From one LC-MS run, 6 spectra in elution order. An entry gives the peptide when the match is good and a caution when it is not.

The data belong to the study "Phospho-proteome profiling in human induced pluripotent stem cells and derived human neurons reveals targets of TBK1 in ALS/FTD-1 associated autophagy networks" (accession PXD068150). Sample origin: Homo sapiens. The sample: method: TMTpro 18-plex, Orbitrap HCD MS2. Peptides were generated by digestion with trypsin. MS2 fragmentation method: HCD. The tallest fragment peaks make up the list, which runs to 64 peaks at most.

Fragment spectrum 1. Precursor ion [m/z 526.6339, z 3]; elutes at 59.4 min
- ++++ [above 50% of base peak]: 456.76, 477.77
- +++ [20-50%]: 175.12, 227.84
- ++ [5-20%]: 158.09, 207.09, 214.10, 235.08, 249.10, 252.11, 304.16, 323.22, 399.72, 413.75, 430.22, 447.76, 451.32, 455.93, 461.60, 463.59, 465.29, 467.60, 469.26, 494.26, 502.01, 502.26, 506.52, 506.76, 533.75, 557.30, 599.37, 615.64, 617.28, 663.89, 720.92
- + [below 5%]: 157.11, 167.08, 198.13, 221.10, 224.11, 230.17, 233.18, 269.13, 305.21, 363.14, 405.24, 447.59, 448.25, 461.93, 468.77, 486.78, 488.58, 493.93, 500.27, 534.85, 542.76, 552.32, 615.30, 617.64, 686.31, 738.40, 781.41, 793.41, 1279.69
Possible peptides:
1) HNEEANK[TMTpro]K[TMTpro] - probable, 90%
Modifications: a TMTpro tag on K7 and a TMTpro tag on K8 | Calculated mass: 1576.8818 Da | Bond coverage: 5 of 7
Peak annotations:
y1: 451.32
y4(2+): 534.85
y5(2+): 599.37
y6(2+): 663.89
y7(2+): 720.92
b2: 252.11
b2-17: 235.08
b3-18: 363.14
a2: 224.11
tag ion: 305.21

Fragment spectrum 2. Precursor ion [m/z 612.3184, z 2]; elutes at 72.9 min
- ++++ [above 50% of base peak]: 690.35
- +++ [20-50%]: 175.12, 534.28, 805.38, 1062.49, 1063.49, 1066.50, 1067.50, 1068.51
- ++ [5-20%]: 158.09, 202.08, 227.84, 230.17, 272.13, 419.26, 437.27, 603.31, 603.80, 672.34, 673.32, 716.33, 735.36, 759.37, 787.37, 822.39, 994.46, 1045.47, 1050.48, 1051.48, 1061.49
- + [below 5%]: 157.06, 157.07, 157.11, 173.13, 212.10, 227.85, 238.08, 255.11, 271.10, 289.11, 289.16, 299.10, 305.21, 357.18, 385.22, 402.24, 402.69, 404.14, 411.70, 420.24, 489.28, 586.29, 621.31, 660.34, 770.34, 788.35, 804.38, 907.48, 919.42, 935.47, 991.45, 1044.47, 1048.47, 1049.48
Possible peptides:
1) [TMTpro]-NN[Deamidated]SNSLNR - confident, 99%
Modifications: a TMTpro tag on the N-terminus and deamidation on N2 | Calculated mass: 1222.6227 Da | Bond coverage: 7 of 7
Peak annotations:
y1: 175.12
y2: 289.16
y3: 402.24
y4: 489.28
y6: 690.35
y7: 805.38
b1: 419.26
b2: 534.28
b3: 621.31
b4: 735.36
b5: 822.39
b6: 935.47
y1-18: 157.11
y1-17: 158.09
y2-17: 272.13
y3-17: 385.22
y5-17: 586.29
y6-18: 672.34
y6-17: 673.32
y7-18: 787.37
y7-17: 788.35
b5-18: 804.38
a6: 907.48
parent-17(2+): 603.80
internal-SN: 202.08
internal-SNS-18: 271.10
internal-SNS: 289.11
internal-N[Deamidated]SNS: 404.14
tag ion: 305.21

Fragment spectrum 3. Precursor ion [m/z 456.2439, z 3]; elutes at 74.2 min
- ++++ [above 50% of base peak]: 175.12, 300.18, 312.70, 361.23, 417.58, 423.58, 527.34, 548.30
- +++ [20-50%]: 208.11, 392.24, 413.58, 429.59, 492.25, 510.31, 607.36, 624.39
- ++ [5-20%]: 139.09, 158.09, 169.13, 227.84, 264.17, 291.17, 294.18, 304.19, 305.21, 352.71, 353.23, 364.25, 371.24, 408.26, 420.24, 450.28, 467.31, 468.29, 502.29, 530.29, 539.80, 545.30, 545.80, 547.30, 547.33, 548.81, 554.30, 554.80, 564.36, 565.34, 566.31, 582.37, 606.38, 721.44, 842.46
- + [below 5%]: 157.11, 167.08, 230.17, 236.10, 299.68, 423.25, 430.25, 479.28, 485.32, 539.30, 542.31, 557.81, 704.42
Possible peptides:
1) [TMTpro]-SSS[Phospho]PPPVRR - confident, 98%
Modifications: a TMTpro tag on the N-terminus and phosphorylation on S3 | Calculated mass: 1365.7091 Da | Bond coverage: 6 of 8
Peak annotations:
y1: 175.12
y4: 527.34
y4(2+): 264.17
y5: 624.39
y5(2+): 312.70
y6: 721.44
y6(2+): 361.23
b1: 392.24
b2: 479.28
y1-18: 157.11
y1-17: 158.09
y4-17: 510.31
y5-17: 607.36
y5-17(2+): 304.19
y6-17: 704.42
y6-17(2+): 352.71
b3-98: 548.30
a1: 364.25
parent-98(3+): 423.58
internal-PVR: 353.23
internal-PPVR: 450.28
internal-PPPVR: 547.33
tag ion: 305.21

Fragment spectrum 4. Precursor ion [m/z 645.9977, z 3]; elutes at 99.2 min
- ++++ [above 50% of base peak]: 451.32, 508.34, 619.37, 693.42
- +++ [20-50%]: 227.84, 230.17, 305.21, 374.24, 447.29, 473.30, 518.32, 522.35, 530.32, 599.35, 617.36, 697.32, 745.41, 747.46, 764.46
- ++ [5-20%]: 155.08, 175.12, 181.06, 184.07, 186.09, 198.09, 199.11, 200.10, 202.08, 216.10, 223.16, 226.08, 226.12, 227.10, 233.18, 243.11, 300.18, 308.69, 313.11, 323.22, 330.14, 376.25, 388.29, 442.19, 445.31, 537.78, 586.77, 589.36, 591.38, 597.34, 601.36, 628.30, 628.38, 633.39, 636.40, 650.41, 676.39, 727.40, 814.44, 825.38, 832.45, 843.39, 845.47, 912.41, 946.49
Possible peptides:
1) [TMTpro]-S[Phospho]VGSQSNQAGQGK[TMTpro] - confident, 99%
Modifications: a TMTpro tag on the N-terminus, phosphorylation on S1 and a TMTpro tag on K13 | Calculated mass: 1934.9708 Da | Bond coverage: 7 of 12
Peak annotations:
y1: 451.32
y2: 508.34
y3: 636.40
y4: 693.42
y5: 764.46
b3: 628.30
b5: 843.39
y3-17: 619.37
y4-17: 676.39
b2-98: 473.30
b3-98: 530.32
b4-98: 617.36
b4-18: 697.32
b5-98: 745.41
b5-18: 825.38
b6-98: 832.45
b6-18: 912.41
b7-98: 946.49
internal-SN-18: 184.07
internal-GQ: 186.09
internal-SQ-18: 198.09
internal-QA: 200.10
internal-SN: 202.08
internal-SQ: 216.10
internal-NQ: 243.11
internal-QSN: 330.14
tag ion: 305.21

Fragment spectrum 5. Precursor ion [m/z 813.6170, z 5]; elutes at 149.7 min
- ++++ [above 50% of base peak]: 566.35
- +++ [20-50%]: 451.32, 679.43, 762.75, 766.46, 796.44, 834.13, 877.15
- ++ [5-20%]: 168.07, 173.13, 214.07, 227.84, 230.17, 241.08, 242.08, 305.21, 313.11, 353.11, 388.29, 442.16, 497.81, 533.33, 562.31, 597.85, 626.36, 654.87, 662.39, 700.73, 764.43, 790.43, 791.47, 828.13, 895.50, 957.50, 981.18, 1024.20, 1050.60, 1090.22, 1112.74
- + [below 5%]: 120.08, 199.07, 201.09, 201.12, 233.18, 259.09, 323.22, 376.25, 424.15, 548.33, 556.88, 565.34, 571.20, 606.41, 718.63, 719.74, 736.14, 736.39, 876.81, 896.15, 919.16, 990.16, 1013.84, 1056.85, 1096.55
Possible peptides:
1) [TMTpro]-AADK[TMTpro]AEGGPFK[TMTpro]DGETLEGS[Phospho]DAEESLDK[TMTpro] isolated at M+1 - likely, 70%
2) [TMTpro]-AADK[TMTpro]AEGGPFK[TMTpro]DGET[Phospho]LEGSDAEESLDK[TMTpro] isolated at M+1 - unlikely, 30%
Peak annotations, taking the likeliest candidate:
y1: 451.32
y2: 566.35
y3: 679.43
y4: 766.46
y5: 895.50
b1: 376.25
b3: 562.31
b4(2+): 497.81
b5(2+): 533.33
b6(2+): 597.85
b7(2+): 626.36
b8(2+): 654.87
b11(3+): 662.39
b12(2+): 1050.60
b12(3+): 700.73
b13(3+): 719.74
b14(3+): 762.75
b15(3+): 796.44
b16(3+): 834.13
b17(3+): 877.15
b18(3+): 896.15
b20(3+): 990.16
b21(3+): 1013.84
b22(3+): 1056.85
y2-18: 548.33
internal-SL-28: 173.13
internal-AE: 201.09
internal-SL: 201.12
internal-EE-18: 241.08
internal-EE: 259.09
Imm-F: 120.08
tag ion: 305.21

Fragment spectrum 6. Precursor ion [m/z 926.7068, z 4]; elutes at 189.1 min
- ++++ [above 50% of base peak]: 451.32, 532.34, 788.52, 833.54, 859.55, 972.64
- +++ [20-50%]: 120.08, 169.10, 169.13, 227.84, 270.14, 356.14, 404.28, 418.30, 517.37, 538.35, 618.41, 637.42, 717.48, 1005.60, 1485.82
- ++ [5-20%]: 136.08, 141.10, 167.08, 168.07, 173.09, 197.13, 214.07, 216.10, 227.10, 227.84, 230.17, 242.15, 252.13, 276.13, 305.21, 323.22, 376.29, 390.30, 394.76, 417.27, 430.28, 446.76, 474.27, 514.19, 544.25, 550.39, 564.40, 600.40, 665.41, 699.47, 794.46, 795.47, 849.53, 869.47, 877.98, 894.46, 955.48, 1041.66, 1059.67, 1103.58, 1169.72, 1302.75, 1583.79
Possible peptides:
1) [TMTpro]-VQPPS[Phospho]PLPSSM[Oxidation]DSN[Deamidated]SSPEEVQFQPVVSK[TMTpro] isolated at M+1 - possible, 55%
2) [TMTpro]-VQPPS[Phospho]PLPSSM[Oxidation]DSNSSPEEVQ[Deamidated]FQPVVSK[TMTpro] isolated at M+1 - unlikely, 15%
3) [TMTpro]-VQPPS[Phospho]PLPSSM[Oxidation]DSNSSPEEVQFQ[Deamidated]PVVSK[TMTpro] isolated at M+1 - unlikely, 10%
4) [TMTpro]-VQPPS[Phospho]PLPSSM[Oxidation]DSNSSPEEVQFQPVVSK[TMTpro] isolated at M+2 - unlikely, 5%
Peak annotations, taking the likeliest candidate:
y1: 451.32
y2: 538.35
y3: 637.42
y5: 833.54
y5(2+): 417.27
b1: 404.28
b2: 532.34
b7: 1103.58
b5-98: 795.47
b7-98: 1005.60
a1: 376.29
internal-PEE: 356.14
Imm-F: 120.08
tag ion: 305.21